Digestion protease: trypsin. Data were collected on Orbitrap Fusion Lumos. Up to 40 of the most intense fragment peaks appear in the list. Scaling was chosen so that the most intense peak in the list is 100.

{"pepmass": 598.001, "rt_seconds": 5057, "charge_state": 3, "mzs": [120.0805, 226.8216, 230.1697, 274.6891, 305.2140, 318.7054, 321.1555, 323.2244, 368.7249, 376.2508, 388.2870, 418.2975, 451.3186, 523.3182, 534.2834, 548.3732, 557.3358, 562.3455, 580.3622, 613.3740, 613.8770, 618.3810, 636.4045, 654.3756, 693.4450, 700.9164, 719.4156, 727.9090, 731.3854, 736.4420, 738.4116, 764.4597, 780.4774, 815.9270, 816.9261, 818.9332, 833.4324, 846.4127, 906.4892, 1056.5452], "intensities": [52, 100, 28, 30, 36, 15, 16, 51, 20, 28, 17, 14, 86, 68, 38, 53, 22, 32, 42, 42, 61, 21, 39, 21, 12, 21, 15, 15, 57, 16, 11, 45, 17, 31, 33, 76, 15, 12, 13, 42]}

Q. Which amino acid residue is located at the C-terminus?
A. R (arginine).

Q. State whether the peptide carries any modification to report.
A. Yes. Modification entry: a TMTpro tag on the N-terminus.

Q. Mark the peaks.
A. {"immonium F": 120.0805, "whole tag": 305.2140, "y2-NH3": 321.1555, "b4^2+": 368.7249, "b1": 376.2508, "b2": 523.3182, "b9^2+": 654.3756, "b4-NH3": 719.4156, "b10^2+": 727.9090, "y5": 731.3854, "b4": 736.4420, "y6": 846.4127, "y8": 1056.5452}

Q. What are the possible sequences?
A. {"(tmtpro)-AFGRPLDFVFYR": "99%"}

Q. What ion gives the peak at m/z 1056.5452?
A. The ion y8 gives the peak at m/z 1056.5452; it corresponds to the last 8 residues (PLDFVFYR), charge 1+.